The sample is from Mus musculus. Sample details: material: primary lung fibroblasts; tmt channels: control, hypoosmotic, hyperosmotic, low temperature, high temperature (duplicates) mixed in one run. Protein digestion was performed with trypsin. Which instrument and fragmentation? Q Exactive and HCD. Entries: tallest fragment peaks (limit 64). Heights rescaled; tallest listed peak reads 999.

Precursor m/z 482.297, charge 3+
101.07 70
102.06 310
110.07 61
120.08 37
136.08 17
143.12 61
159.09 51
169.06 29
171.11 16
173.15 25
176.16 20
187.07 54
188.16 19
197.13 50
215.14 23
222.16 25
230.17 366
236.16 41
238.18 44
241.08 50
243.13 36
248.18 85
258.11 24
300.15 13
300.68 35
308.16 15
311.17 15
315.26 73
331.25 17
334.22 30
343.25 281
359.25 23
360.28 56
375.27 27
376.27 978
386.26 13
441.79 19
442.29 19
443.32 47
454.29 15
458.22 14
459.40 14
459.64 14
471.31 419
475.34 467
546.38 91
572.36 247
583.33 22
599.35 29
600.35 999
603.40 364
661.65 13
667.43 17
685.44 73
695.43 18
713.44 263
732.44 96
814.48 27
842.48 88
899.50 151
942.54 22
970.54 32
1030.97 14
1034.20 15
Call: [TMT6plex]-LQELEGAVK[TMT6plex]
Reliability: near certain, 99%
Other contenders: nothing close
Molecular formula: C59[13C]8H115N13[15N]2O19
Calculated mass: 1443.8703 Da
Share of listed intensity explained: 87%
Backbone bonds with an ion: 8 of 8
Protein: Myosin-10 (Myh10, Q61879)
Position in protein: 1801-1809
Species: Mus musculus
Precursor neutral mass: 1443.869 Da
Marked peaks:
immonium Q: 101.07
immonium E: 102.06
internal AV-CO: 143.12
internal EG-H2O: 169.06
internal AV: 171.11
internal EG: 187.07
internal EL-CO: 215.14
whole tag: 230.17
y2++: 238.18
internal EL: 243.13
internal QE: 258.11
internal LEG: 300.15
a1+: 315.26
b1+: 343.25
y1-NH3+: 359.25
y1+: 376.27
a2+: 443.32
b2-NH3+: 454.29
b2+: 471.31
y2+: 475.34
y3+: 546.38
a3+: 572.36
b3-NH3+: 583.33
b3+: 600.35
y4+: 603.40
a4+: 685.44
b4-H2O+: 695.43
b4+: 713.44
y5+: 732.44
a5+: 814.48
b5+: 842.48
b6+: 899.50
a7+: 942.54
b7+: 970.54